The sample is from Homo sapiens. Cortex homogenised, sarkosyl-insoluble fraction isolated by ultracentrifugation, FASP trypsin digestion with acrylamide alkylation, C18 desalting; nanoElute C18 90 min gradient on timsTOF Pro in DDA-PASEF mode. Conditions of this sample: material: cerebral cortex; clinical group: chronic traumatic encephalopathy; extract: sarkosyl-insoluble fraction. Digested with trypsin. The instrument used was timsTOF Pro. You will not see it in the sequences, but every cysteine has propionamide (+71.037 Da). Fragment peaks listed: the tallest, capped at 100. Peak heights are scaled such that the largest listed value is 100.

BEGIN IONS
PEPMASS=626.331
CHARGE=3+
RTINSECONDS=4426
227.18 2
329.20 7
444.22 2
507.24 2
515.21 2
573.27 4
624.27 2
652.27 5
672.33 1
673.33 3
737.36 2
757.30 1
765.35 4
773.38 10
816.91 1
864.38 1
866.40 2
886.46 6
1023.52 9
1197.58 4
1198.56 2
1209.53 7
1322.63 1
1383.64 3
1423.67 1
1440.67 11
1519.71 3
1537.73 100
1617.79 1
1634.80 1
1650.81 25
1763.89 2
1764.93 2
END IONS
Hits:
- LLLPGWCHLTVEDGPR | 99%
Modifications: only the fixed ones; Formula: C85H133N23O23S; Monoisotopic mass: 1875.9665 Da; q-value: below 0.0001; Protein: Neurochondrin (NCDN, Q9UBB6); Location: 463-478; Taxon: Homo sapiens; Order taken from the database: G14-R16
Interpreted peaks:
m/z 227.18: b2
m/z 329.20: y3
m/z 444.22: y4
m/z 515.21: int PGWC
m/z 573.27: y5
m/z 672.33: y6
m/z 765.35: int PGWCHL
m/z 773.38: y7
m/z 816.91: y14-H2O++
m/z 886.46: y8
m/z 1023.52: y9
m/z 1197.58: y10
m/z 1383.64: y11
m/z 1423.67: y12-NH3
m/z 1440.67: y12
m/z 1519.71: y13-H2O
m/z 1537.73: y13
m/z 1650.81: y14
m/z 1763.89: y15